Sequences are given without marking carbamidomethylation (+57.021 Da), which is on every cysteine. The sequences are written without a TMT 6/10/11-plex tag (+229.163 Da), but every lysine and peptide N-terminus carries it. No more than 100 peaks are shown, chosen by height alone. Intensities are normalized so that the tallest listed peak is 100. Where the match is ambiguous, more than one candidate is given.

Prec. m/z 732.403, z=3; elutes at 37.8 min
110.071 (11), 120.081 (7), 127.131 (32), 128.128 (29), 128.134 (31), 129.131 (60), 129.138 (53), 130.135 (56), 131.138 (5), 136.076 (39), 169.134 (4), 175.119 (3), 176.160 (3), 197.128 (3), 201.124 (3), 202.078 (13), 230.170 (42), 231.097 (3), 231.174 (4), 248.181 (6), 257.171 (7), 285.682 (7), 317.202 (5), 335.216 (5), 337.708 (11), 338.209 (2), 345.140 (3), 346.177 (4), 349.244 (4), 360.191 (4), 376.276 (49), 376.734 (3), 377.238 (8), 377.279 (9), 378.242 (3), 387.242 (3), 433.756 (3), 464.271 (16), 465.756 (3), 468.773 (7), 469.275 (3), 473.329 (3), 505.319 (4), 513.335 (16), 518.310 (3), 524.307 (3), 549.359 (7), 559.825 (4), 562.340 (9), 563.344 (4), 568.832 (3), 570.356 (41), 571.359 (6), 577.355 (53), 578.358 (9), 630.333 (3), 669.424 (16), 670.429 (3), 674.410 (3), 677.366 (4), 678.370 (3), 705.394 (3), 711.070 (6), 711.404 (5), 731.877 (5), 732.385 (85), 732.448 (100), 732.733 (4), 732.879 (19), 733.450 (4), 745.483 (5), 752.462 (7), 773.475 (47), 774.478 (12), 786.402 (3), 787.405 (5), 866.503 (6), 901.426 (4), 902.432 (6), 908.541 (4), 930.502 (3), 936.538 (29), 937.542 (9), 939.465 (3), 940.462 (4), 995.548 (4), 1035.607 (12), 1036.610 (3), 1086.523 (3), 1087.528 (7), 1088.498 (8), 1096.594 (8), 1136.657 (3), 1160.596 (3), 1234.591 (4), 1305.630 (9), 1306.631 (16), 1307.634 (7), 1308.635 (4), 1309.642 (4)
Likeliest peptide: SFIPVYVTENM(+15.99)VGHK
Chance of being right: 99%
Elemental formula: C95[13C]8H161N21[15N]2O27S
Protein match: Small ribosomal subunit protein uS19 (rpsS, A0A0N0IVC5)
Precursor neutral mass: 2194.187 Da
Interpreted peaks:
- 129.131: reporter ion
- 130.135: reporter ion
- 577.355: b3+
- 129.138: reporter ion
- 376.276: y1+
- 773.475: b5+
- 230.170: intact tag
- 570.356: y3+
- 136.076: imm(Y)
- 127.131: reporter ion
- 128.134: reporter ion
- 128.128: reporter ion
- 936.538: b6+
- 513.335: y2+
- 464.271: b2+
- 669.424: y4+
- 774.478: b5+ 13C
- 1035.607: b7+
- 110.071: imm(H)
- 578.358: b3+ 13C
- 937.542: b6+ 13C
- 377.279: y1+ 13C
- 1096.594: y8-CH4SO+
- 120.081: imm(F)
- 257.171: y2++
- 549.359: a3+
- 752.462: y5-CH4SO+
- 285.682: y3++
- 866.503: y6-CH4SO+
- 711.070: parent-CH4SO+++
- 571.359: y3+ 13C
- 745.483: a5+
- 711.404: parent-CH4SO+++ 13C
- 335.216: y4++
- 131.138: reporter ion
- 317.202: b1+
- 995.548: y7-CH4SO+
- 360.191: int(PVY)
- 908.541: a6+
- 169.134: int(PV-CO)
- 231.174: intact tag 13C
- 1036.610: b7+ 13C
- 197.128: int(PV)
- 674.410: b4+
- 670.429: y4+ 13C
- 1136.657: b8+
- 345.140: int(TEN)
- 1160.596: y8+
- 465.756: y6++
- 930.502: y6+
- 231.097: int(TE)
- 630.333: y9++
- 201.124: int(VT)
- 433.756: y6-CH4SO++

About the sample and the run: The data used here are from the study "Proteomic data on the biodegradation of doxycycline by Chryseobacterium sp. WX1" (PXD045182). Sample from Chryseobacterium sp. P567. Cells lysed in 8 M urea/1% SDS with sonication, BCA quantified, reduced, alkylated, digested; peptides TMT-labelled, pooled, fractionated by high-pH C18 UPLC; fractions analysed on Orbitrap Exploris 480. Experimental condition: strain: WX1; material: cells; time: 24 h; medium: doxycycline degradation medium. Protease used: trypsin. The spectra come from Orbitrap Exploris 480, and fragmentation was by HCD.